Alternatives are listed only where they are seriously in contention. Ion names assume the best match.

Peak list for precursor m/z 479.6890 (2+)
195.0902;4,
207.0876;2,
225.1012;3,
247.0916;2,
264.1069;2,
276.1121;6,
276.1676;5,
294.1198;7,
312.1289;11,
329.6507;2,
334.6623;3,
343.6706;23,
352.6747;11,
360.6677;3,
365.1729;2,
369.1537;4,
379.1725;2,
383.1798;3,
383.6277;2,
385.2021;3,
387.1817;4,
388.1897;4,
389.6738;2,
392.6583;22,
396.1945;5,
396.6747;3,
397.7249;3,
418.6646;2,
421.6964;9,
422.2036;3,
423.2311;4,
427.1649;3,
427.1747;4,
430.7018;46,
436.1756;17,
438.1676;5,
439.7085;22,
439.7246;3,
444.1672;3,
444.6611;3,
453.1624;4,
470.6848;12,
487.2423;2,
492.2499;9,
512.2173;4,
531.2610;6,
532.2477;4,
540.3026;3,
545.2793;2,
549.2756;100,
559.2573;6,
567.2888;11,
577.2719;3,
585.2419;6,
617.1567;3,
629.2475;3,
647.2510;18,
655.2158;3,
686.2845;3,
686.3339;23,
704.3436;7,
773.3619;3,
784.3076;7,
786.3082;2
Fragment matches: 276.1676 -> y2; 423.2311 -> y3; 647.2510 -> y5; 784.3076 -> y6; 392.6583 -> y6(2+); 436.1756 -> y7(2+); 312.1289 -> b3; 369.1537 -> b4; 492.2499 -> y4-98; 549.2756 -> y5-98; 629.2475 -> y5-18; 686.3339 -> y6-98; 343.6706 -> y6-98(2+); 773.3619 -> y7-98; 387.1817 -> y7-98(2+); 427.1747 -> y7-18(2+); 294.1198 -> b3-18; 438.1676 -> b5-98; 585.2419 -> b6-98; 686.2845 -> b7-98; 383.6277 -> b7-18(2+); 430.7018 -> parent-98(2+); 470.6848 -> parent-18(2+)
Possible identities:
1. SSHGS[Phospho]FTR | near certain
Formula: C36H56N13O16P; Theoretical neutral mass: 957.3706 Da; Error: -7.4 ppm; Intensity explained: 66%; Species: Homo sapiens; Neutral mass: 957.363 Da; Order not shown by the fragments: T7-R8

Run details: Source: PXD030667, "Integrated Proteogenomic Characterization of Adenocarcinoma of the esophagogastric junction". Species sampled: Homo sapiens. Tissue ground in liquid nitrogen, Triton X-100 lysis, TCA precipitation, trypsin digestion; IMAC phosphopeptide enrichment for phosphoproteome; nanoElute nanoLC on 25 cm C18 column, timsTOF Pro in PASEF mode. The proteins underwent trypsin digestion.